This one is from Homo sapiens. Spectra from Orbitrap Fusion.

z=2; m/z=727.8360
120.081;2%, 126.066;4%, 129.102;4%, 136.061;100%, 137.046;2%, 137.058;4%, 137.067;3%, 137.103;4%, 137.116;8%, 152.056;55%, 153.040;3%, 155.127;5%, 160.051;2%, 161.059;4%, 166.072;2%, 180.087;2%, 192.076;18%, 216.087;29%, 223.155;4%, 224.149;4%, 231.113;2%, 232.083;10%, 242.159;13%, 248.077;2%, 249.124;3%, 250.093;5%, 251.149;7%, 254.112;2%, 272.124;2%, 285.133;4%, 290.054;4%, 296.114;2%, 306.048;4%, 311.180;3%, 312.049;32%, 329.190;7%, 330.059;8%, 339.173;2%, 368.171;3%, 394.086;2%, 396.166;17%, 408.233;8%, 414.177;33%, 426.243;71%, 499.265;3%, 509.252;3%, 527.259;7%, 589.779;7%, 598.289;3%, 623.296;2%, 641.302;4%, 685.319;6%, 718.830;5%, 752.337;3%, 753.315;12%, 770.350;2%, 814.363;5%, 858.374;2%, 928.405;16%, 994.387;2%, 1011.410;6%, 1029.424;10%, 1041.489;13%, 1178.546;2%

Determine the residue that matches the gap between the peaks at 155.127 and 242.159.
The gap comes to 87.032. The residue that fits is serine (S), residue mass 87.032.

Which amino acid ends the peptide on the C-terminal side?
The residue is lysine (K).

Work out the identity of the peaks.
| m/z | ion |
|---|---|
| 120.08 | imm F |
| 137.12 | y1-H2O |
| 155.13 | y1 |
| 223.16 | HL-CO internal |
| 224.15 | y2-H2O |
| 242.16 | y2 |
| 249.12 | a2 |
| 251.15 | HL internal |
| 254.11 | PSS-H2O internal |
| 272.12 | PSS internal |
| 285.13 | FH internal |
| 311.18 | y3-H2O |
| 329.19 | y3 |
| 396.17 | b3-H2O |
| 408.23 | y4-H2O |
| 414.18 | b3 |
| 426.24 | y4 |
| 499.27 | a4 |
| 509.25 | b4-H2O |
| 527.26 | b4 |
| 589.78 | y11++ |
| 598.29 | y6 |
| 623.30 | b5-H2O |
| 641.30 | b5 |
| 685.32 | y7 |
| 718.83 | prec-H2O++ |
| 752.34 | b6-H2O |
| 753.32 | b6-NH3 |
| 770.35 | b6 |
| 814.36 | y8 |
| 928.41 | y9 |
| 1011.41 | b9-H2O |
| 1029.42 | b9 |
| 1041.49 | y10 |
| 1178.55 | y11 |

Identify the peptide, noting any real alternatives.
EFHLNESGDPSSK(+8)
Probability correct: 99%

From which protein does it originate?
Protein SET (SET, Q01105), residues 155 to 167 (not unique: other genes encoding it, 1).

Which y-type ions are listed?
y1, y2, y3, y4, y6, y7, y8, y9, y10 and y11.